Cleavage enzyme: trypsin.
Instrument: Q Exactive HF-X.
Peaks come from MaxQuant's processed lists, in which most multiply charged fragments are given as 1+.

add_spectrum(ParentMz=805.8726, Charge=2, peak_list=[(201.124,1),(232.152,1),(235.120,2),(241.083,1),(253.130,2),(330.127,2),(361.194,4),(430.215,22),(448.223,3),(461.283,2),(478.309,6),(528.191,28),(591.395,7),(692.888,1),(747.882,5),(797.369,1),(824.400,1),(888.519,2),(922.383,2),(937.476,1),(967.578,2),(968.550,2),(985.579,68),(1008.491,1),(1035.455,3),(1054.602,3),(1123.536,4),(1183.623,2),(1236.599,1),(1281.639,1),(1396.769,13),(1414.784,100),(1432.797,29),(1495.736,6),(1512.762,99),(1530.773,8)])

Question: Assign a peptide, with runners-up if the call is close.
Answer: {"R(+6)S(ph)ES(ph)PPAELPSLR(+6)": "99%"}

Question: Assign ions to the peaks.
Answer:
m/z 232.152: b2-H3PO4
m/z 330.127: b2
m/z 361.194: b3-H3PO4
m/z 461.283: y4-NH3
m/z 478.309: y4
m/z 528.191: b4-H3PO4
m/z 591.395: y5
m/z 797.369: precursor-NH3(2+)
m/z 888.519: y8
m/z 922.383: b8-H3PO4
m/z 967.578: y9-H2O
m/z 968.550: y9-NH3
m/z 985.579: y9
m/z 1035.455: b9-H3PO4
m/z 1054.602: y10-H3PO4
m/z 1183.623: y11-H3PO4
m/z 1281.639: y11

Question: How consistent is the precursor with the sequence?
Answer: The m/z should be 805.8725 in theory, so the error is +0.1 ppm.

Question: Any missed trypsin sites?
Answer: Missed cleavages: none.

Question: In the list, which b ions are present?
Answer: b2.